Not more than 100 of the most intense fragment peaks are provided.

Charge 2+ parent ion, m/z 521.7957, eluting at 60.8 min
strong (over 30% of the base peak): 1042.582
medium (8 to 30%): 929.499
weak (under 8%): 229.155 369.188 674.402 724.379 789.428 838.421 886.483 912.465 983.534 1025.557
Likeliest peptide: RPDLRMAAI
How sure: weak
Next best: RPDRLLAMA, very weak
The evidence is split between these peptides.
Measured neutral mass: 1041.577 Da
Peaks accounted for (top candidate): y6 = 674.40; y7 = 789.43; y8 = 886.48; b3 = 369.19; precursor = 1042.58

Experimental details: Biological source: Homo sapiens. The sample: material: primary tumor tissue (colon); clinical group: colorectal adenocarcinoma; extract: HLA class I peptides (W6/32 immunoprecipitation). Digestion enzyme: none used. The peptides were measured on Orbitrap Ascend.